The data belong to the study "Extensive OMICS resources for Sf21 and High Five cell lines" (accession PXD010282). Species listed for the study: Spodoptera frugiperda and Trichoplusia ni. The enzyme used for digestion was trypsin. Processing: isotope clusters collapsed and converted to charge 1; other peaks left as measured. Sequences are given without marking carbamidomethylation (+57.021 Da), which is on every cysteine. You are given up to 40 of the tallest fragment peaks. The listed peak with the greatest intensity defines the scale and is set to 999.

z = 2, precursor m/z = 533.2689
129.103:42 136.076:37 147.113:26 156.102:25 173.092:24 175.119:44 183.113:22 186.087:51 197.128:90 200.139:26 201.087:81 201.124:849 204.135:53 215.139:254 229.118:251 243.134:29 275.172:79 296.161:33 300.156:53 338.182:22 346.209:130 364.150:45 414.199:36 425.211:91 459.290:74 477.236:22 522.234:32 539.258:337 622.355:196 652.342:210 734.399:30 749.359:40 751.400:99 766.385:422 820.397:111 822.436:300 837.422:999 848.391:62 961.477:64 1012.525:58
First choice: DIANINSYR (prob. 0.99)
Mods: none
Formula: C45H72N14O16
Mass error: -1.7 ppm
Bond coverage: 7 of 8
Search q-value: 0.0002
Protein: tRNA pseudouridine(55) synthase (LOC113496026, A0A7E5VRW1)
Taxon: Trichoplusia ni
Observed mass: 1064.523 Da
Stretches of unproven order: D1-I2
What each peak is:
175.119 y1 +R
338.182 y2 +Y
425.211 y3 +S
539.258 y4 +N
652.342 y5 +I
766.385 y6 +N
837.422 y7 +A
229.118 b2 +DI
300.156 b3 +A
414.199 b4 +N
522.234 y4-NH3
749.359 y6-NH3
820.397 y7-NH3
201.124 a2
186.087 internal-AN
136.076 imm. Y